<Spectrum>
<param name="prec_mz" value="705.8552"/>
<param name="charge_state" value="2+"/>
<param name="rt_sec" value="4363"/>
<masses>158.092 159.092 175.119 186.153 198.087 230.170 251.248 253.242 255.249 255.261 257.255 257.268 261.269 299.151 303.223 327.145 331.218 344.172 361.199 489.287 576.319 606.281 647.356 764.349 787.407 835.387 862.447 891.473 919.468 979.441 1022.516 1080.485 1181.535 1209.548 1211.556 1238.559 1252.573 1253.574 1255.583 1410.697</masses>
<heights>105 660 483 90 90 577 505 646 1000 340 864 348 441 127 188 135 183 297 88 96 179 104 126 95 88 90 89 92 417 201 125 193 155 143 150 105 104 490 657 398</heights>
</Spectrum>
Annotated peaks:
159.092	Imm-W
230.170	whole tag
175.119	y1
919.468	b9
1410.697	prec
344.172	y2-NH3
979.441	y10
1080.485	y11
303.223	a1
331.218	b1
576.319	b4
647.356	b5
158.092	y1-NH3
606.281	y5
489.287	b3
764.349	y7
891.473	a9
835.387	y8
862.447	b8
787.407	b7-H2O
361.199	y2
Best hit: (+229.16)-TTGSAGTGGMWR
Assignment confidence: 99%
Mods: a TMT 6/10/11-plex tag on the N-terminus
Formula: C56[13C]4H96N17[15N]O19S
Error: +2.4 ppm
Bonds covered: 10 of 11
Source protein: Protein transport protein Sec61 subunit beta (A0A3Q2CQE6)
Taxon: Cyprinodon variegatus
Measured neutral mass: 1409.696 Da
Order not fixed by the main ion series: G6-T7

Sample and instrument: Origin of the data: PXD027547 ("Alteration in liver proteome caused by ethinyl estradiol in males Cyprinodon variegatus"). Sample source (organism): Cyprinodon variegatus. The sample: run type: fraction series; material: liver; sex: male; TMT mix: 5 ethinyl estradiol 100 ng/L pools and 5 solvent control (DMSO) pools; time: 7 days exposure. Protease: trypsin. MS instrument: LTQ Orbitrap Elite.